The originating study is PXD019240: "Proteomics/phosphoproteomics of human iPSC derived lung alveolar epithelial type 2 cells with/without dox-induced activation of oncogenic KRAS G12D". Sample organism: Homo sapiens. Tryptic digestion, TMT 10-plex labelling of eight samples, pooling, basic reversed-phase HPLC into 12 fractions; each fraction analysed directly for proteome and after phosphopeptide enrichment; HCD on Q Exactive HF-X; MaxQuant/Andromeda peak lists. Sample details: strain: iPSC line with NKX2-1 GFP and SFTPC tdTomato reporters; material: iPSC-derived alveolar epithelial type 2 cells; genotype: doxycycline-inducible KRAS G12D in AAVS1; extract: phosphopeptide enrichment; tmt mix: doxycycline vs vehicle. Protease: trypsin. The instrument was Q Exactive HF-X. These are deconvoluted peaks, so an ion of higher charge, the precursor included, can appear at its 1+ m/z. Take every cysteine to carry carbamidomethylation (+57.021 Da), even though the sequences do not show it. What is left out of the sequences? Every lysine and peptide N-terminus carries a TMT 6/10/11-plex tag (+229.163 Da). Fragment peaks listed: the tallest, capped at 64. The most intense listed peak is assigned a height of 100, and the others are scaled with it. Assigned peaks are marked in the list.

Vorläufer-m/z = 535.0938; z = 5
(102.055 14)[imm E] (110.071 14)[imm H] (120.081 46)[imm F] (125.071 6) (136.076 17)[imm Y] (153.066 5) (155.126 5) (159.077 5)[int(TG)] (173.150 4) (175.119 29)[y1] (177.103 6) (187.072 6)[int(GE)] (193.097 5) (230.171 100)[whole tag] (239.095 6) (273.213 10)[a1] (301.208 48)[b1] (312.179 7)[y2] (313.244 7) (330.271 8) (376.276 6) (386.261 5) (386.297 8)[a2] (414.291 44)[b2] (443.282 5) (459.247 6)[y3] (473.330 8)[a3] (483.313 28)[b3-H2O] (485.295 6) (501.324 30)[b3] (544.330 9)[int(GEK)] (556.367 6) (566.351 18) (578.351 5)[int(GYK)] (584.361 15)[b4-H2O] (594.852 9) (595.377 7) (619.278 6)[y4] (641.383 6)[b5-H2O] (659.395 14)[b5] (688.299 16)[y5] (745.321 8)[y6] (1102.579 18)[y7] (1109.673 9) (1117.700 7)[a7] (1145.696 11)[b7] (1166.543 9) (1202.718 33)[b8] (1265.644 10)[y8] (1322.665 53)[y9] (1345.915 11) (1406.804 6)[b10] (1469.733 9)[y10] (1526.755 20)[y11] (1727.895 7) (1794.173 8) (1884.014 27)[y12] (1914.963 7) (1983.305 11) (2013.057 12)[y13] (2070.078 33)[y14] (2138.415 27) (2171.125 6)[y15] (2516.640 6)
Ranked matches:
1. ALSTGEKGFGYKGS(-18.01)CFHR - 90%
Calculated monoisotopic mass: 2670.4309 Da
Precursor mass error: +0.6 ppm
Matched intensity: 78%
Protein match: Peptidyl-prolyl cis-trans isomerase A (PPIA, P62937)
Protein positions: 38-55
Taxon: Homo sapiens
Residues the ladder does not order: none